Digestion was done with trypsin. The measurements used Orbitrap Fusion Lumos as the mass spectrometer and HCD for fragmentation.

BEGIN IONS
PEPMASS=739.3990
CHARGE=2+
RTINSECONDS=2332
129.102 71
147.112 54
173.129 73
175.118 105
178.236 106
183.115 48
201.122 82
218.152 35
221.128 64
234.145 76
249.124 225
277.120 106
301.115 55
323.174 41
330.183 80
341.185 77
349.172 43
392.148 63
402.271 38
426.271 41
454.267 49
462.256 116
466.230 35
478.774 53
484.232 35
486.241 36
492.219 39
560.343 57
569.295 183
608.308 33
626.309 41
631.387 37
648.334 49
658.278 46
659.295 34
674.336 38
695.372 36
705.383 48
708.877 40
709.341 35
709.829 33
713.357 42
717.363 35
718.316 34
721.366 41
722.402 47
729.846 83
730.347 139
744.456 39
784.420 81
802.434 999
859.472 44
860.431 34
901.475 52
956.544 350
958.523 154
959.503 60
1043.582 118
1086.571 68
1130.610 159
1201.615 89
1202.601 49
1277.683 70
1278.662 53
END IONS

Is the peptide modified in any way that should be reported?
No, none.

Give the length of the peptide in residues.
The peptide has 15 residues.

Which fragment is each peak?
147.112 y1 +K; 218.152 y2 +A; 402.271 y4 +AI; 560.343 y6 +SA; 631.387 y7 +A; 744.456 y8 +L; 859.472 y9 +D; 956.544 y10 +P; 478.774 y10(2+); 1043.582 y11 +S; 1130.610 y12 +S; 1277.683 y13 +F; 201.122 b2 +VT; 129.102 y1-H2O; 183.115 b2-H2O; 330.183 b3-H2O; 173.129 a2

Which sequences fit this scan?
VTFSSPDLASAAIAK - near certain

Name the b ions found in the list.
b2.

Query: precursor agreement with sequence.
By calculation the m/z is 739.3985, which means an error of +0.7 ppm.

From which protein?
Uncharacterized protein (I4F81_000433, A0ACC3BIP5, Pyropia yezoensis), residues 104 to 118.